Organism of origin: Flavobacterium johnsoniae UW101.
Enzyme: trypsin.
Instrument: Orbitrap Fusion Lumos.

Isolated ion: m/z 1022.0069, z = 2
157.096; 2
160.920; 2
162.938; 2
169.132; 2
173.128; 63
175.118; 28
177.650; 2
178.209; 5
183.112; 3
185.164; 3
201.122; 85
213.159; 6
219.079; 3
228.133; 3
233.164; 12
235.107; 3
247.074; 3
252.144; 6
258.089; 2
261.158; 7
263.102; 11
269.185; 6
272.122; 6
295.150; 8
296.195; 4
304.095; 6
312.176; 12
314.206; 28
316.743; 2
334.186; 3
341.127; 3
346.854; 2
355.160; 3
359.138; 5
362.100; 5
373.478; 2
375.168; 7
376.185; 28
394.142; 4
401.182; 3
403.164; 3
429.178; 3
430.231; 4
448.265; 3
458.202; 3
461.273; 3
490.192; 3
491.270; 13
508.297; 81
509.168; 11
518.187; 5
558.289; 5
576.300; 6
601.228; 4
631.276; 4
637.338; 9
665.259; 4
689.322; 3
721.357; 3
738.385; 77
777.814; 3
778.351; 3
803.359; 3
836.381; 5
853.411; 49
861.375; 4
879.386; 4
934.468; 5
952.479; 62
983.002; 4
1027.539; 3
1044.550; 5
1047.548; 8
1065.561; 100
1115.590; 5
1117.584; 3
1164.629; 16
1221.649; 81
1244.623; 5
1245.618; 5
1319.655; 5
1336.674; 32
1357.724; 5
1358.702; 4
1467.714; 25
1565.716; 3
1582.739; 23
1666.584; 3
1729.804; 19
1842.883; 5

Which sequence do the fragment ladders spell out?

A neutral mass of 2041.999 Da follows from the precursor at m/z 1022.0069 with charge 2+.

Series: y; read from: C-terminus; start: water plus a proton (19.018):
y1 175.118: +156.100 = R
y2 312.176: +137.058 = H
y4 508.297: +196.121 = possibly P + V (order not shown)
y5 637.338: +129.041 = E
y6 738.385: +101.047 = T
y7 853.411: +115.026 = D
y8 952.479: +99.068 = V
y9 1065.561: +113.082 = L/I
y10 1164.629: +99.068 = V
y11 1221.649: +57.020 = G
y12 1336.674: +115.025 = D
y13 1467.714: +131.040 = M
y14 1582.739: +115.025 = D
y15 1729.804: +147.065 = F
y16 1842.883: +113.079 = L/I
Remainder from the last y ion to MH+: 200.12 = possibly L/I + S, or T + V (order not shown)

b series (read from the N-terminus; start 1.007, a proton):
b2 201.122: +200.115 = possibly L/I + S, or T + V (order not shown)
b3 314.206: +113.084 = L/I
b4 461.273: +147.067 = F
b5 576.300: +115.027 = D
b? 879.386: +303.086 = an open gap

Reading, N- to C-terminus: [200.115]LFDMDGVLVDTE[196.121]HR (unresolved stretches are given as masses). Mass does not tell L from I, so L stands for either.

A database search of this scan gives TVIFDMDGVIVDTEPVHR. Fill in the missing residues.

200.115: TV, 200.116 by calculation
196.121: PV, 196.121 by calculation
The whole peptide comes to 2042.014 Da, against 2041.999 measured.

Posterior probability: 99%
Identified fragments:
internal-GV	157.096
a2	173.128
y1	175.118
b2-H2O	183.112
internal-VI-CO	185.164
b2	201.122
internal-VI	213.159
internal-DM-CO	219.079
internal-IF-CO	233.164
internal-FD-CO	235.107
internal-DM	247.074
internal-IF	261.158
internal-FD	263.102
internal-DGV	272.122
y2-NH3	295.150
b3-H2O	296.195
internal-MDG	304.095
y2	312.176
b3	314.206
internal-PVH	334.186
internal-DMD	362.100
internal-IFD	376.185
internal-FDM	394.142
internal-MDGV	403.164
b4	461.273
y4-NH3	491.270
y4	508.297
internal-FDMD	509.168
b5-H2O	558.289
b5	576.300
y5	637.338
b6-H2O	689.322
y6-NH3	721.357
y6	738.385
y7-NH3	836.381
y7	853.411
b8-H2O	861.375
b8	879.386
y8-H2O	934.468
y8	952.479
y9-H2O	1047.548
y9	1065.561
y10	1164.629
y11	1221.649
y12-NH3	1319.655
y12	1336.674
y13	1467.714
y14-NH3	1565.716
y14	1582.739
y15	1729.804
y16	1842.883